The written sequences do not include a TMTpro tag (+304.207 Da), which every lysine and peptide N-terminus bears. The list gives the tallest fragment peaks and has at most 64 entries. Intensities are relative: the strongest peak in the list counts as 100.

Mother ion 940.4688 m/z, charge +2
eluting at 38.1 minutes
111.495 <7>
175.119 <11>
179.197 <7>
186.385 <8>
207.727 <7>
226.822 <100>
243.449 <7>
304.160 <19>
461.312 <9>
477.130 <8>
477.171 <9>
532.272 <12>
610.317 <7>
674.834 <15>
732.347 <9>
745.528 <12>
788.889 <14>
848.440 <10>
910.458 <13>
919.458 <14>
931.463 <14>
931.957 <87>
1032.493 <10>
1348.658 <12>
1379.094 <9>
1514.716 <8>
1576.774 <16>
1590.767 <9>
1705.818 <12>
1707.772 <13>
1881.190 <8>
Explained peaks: y1 = 175.119; y2 = 304.160; b1 = 461.312; y4 = 532.272; b9^2 = 610.317; b10^2 = 674.834; y6 = 732.347; b12^2 = 788.889; b4 = 848.440; p-18^2 = 931.463; p-17^2 = 931.957; y10 = 1032.493; b10 = 1348.658; b12 = 1576.774; b13 = 1705.818
Proposed peptides:
1) REEESAAAAEVEER (confident)
Modifications: only the fixed ones
Formula: C70[13C]7H127N21[15N]2O31
Calculated mass: 1878.9244 Da
Share of listed intensity explained: 52%
Bond coverage: 7 of 13
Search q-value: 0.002
Residues the ladder does not order: S5-A8, V11-E12

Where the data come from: Digestion enzyme: trypsin. MS instrument: Orbitrap Fusion Lumos.